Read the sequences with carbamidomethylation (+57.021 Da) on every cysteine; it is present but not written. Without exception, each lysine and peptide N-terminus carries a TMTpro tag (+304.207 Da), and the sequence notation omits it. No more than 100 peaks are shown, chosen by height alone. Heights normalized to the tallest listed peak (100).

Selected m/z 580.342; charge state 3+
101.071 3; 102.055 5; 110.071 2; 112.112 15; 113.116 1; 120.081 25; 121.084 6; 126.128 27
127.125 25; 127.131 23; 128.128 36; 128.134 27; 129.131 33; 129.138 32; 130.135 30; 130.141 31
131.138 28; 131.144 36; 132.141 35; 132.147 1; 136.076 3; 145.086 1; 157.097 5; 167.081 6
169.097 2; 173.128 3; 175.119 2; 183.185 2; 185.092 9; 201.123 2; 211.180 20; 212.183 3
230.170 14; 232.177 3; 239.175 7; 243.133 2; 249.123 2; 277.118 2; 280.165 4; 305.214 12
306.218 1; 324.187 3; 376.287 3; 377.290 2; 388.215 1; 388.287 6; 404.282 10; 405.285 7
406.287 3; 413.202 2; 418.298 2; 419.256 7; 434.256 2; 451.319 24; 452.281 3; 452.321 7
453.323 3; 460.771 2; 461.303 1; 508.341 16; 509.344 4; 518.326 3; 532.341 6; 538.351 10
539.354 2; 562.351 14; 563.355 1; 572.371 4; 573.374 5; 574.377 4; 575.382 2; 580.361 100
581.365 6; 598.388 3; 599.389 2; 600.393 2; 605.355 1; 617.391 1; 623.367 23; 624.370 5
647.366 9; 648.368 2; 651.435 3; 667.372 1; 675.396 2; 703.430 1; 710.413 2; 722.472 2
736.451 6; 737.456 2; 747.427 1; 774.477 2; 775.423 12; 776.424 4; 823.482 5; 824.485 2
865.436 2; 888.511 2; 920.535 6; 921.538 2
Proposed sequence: NLDQLEALSK [fairly high, 90%]
Mods: only the fixed ones; Bond coverage: 9 of 9; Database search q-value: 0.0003
Interpreted peaks:
101.071: imm(Q)
102.055: imm(E)
126.128: tag reporter
127.125: tag reporter
127.131: tag reporter
128.128: tag reporter
128.134: tag reporter
129.131: tag reporter
129.138: tag reporter
130.135: tag reporter
130.141: tag reporter
131.138: tag reporter
131.144: tag reporter
132.141: tag reporter
132.147: tag reporter
305.214: tag ion
306.218: tag ion M+1
419.256: b1
451.319: y1
452.321: y1 M+1
453.323: y1 M+2
532.341: b2
538.351: y2
539.354: y2 M+1
647.366: b3
648.368: b3 M+1
651.435: y3
722.472: y4
747.427: a4
775.423: b4
776.424: b4 M+1
888.511: b5

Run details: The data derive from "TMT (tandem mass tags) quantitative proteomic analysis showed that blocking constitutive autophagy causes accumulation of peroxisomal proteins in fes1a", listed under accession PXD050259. The sample under study is from Arabidopsis thaliana. Sample details: material: seedlings; medium: MS solid medium. The protein sample was treated with trypsin for digestion. Setup: Q Exactive HF, HCD.